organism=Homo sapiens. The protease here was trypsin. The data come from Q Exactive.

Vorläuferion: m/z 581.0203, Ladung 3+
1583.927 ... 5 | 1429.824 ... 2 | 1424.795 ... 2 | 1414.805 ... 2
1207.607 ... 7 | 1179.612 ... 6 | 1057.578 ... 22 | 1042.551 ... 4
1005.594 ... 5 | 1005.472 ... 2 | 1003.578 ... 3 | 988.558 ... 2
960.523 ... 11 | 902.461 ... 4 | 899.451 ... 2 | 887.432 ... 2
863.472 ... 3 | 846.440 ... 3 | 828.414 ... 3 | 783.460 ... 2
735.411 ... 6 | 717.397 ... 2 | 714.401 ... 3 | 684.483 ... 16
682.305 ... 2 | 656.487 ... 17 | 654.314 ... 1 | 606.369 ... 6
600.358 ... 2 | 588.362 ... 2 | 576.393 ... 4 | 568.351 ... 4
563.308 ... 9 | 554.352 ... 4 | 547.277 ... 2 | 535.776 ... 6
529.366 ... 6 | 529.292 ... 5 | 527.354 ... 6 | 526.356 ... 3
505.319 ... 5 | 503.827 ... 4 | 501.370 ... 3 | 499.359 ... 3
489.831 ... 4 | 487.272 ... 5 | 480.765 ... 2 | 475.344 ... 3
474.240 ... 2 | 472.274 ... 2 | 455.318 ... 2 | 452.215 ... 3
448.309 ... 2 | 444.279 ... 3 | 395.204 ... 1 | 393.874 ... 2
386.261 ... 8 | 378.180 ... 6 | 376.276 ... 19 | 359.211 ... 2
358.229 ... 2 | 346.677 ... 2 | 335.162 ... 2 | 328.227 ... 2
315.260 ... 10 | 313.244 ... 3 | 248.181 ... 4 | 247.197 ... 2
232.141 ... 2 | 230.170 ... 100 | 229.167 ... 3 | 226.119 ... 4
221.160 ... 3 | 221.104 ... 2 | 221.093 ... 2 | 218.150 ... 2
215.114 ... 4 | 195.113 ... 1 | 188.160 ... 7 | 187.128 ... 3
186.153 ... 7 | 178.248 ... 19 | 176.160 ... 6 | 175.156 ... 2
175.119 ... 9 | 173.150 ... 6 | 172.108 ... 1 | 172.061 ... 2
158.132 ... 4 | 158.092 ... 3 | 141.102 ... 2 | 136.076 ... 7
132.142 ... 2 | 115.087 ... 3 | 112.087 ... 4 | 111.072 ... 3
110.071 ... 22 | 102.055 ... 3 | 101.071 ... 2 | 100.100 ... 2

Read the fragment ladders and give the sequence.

For precursor m/z 581.0203 and charge 3+: neutral mass 1740.039 Da.

y-ion series, C-terminus onward, starting at 19.018 (water plus a proton):
y1 376.276: +357.258 = K(+229.16)
y2 505.319: +129.043 = E
y3 606.369: +101.050 = T
y4 735.411: +129.042 = E
y5 863.472: +128.061 = Q
y6 960.523: +97.051 = P
y7 1057.578: +97.055 = P
From the final y ion to the whole peptide (MH+): 683.47 = a gap, perhaps K(+229.16) + P, after taking off the terminal +229.16

Reading, N- to C-terminus: [gap 683.47]PPQETEK(tmt) (unresolved stretches are given as masses).

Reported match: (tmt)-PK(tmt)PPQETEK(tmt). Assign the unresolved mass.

(tmt)-PK(tmt) accounts for the 683.47 gap (calc. 683.474).
Its calculated mass is 1740.039 Da, and the precursor gives 1740.039.

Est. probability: 0.99
What each peak is:
- imm. Q, 101.07
- imm. E, 102.06
- intact tag, 230.17
- y1, 376.28
- int(PPQE), 452.22
- y6²⁺, 480.77
- b5²⁺, 503.83
- y2, 505.32
- y7²⁺, 529.29
- b6²⁺, 568.35
- y3-H2O, 588.36
- y3, 606.37
- a2, 656.49
- int(PPQETE), 682.31
- b2, 684.48
- y4-H2O, 717.40
- y4, 735.41
- y5-NH3, 846.44
- y5, 863.47
- y6, 960.52
- y7, 1057.58